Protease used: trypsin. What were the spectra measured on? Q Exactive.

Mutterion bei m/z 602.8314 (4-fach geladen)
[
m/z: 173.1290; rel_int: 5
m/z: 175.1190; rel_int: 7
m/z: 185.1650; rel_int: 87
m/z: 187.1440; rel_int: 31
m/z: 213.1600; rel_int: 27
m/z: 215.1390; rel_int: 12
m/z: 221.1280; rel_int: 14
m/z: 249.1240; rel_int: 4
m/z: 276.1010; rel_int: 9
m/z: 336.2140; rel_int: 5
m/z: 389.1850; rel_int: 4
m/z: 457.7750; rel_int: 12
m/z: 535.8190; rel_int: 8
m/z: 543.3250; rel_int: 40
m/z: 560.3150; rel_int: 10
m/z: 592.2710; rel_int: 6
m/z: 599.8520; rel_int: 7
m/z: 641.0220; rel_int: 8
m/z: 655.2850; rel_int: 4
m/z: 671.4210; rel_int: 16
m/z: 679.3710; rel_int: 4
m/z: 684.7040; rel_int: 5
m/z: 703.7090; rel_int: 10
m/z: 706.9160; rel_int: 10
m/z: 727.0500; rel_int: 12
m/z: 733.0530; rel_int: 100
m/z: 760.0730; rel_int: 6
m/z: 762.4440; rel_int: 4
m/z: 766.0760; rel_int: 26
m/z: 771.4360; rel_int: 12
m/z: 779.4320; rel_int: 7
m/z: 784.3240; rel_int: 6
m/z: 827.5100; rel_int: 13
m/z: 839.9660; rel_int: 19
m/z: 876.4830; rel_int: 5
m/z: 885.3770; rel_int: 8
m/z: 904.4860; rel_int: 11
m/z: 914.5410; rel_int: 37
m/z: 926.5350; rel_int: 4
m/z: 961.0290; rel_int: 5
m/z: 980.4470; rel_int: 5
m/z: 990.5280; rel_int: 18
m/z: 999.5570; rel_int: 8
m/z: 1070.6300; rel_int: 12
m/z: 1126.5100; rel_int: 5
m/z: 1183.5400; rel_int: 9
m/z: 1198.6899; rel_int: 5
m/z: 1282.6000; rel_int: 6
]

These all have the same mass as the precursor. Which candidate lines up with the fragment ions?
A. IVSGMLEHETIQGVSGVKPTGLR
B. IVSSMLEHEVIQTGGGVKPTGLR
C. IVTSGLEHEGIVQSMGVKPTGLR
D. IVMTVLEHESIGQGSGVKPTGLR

Candidate A. Counting the matched b and y ions gives 21 for A, 7 for B, 6 for C and 8 for D.

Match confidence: secure, 99%
Peaks accounted for: a2 (185.1650), y5 (543.3250), y9 (914.5410), int TI-CO (187.1440), b2 (213.1600), y16^2 (839.9660), y6 (671.4210), y8 (827.5100), int TI (215.1390), y9^2 (457.7750), y15^2 (771.4360), y11 (1070.6300), y17^2 (904.4860), y16^3 (560.3150), y20^3 (703.7090), y14^2 (706.9160), int SGM (276.1010), y11^2 (535.8190), y18^3 (641.0220), y1 (175.1190), y12^2 (599.8520), y6^2 (336.2140), y19^3 (684.7040), y18^2 (961.0290), y12 (1198.6899), int SGML (389.1850)